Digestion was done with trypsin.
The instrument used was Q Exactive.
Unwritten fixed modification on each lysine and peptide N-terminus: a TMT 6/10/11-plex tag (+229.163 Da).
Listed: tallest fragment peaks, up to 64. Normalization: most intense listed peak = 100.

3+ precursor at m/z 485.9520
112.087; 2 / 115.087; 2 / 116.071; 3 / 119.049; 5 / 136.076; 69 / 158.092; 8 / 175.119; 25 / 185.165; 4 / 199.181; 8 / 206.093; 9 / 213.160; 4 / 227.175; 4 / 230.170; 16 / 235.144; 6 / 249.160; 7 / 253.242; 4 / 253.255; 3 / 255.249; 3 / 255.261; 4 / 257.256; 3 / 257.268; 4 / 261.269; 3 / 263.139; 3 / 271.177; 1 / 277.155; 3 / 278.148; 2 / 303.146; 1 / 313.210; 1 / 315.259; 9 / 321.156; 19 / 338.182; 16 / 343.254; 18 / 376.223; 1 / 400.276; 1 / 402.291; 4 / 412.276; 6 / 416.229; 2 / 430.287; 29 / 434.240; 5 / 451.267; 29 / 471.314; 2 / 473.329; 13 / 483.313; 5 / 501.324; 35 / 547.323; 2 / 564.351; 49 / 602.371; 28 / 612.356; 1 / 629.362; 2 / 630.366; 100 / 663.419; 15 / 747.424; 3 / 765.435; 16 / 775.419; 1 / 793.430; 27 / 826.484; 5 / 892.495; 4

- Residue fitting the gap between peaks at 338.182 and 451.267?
  It works out to 113.085, which fits leucine or isoleucine (L/I) (residue mass 113.084).

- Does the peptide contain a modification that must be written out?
  None.

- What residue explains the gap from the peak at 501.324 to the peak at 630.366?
  Between the peaks lies a gap of 129.042, matching glutamate (E), for which the residue mass is 129.043.

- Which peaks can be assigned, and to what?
  - b4, 630.366
- immonium Y, 136.076
- y4, 564.351
- b3, 501.324
- b2, 430.287
- y3, 451.267
- a4, 602.371
- b5, 793.430
- y1, 175.119
- y2-NH3, 321.156
- b1, 343.254
- a5, 765.435
- y2, 338.182
- cleaved tag, 230.170
- y5, 663.419
- a3, 473.329
- a1, 315.259
- y1-NH3, 158.092
- LL-CO internal, 199.181
- LY-CO internal, 249.160
- YV-CO internal, 235.144
- b2-H2O, 412.276
- y3-NH3, 434.240
- b3-H2O, 483.313
- y6, 826.484
- VL internal, 213.160
- VL-CO internal, 185.165
- LL internal, 227.175
- b6, 892.495
- a2, 402.291
- LY internal, 277.155
- YV internal, 263.139
- y4-NH3, 547.323
- immonium R-NH3, 112.087
- b5-H2O, 775.419
- b4-H2O, 612.356
- YVL internal, 376.223

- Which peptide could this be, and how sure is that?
  LSAEYVLLYR
Confidence: confident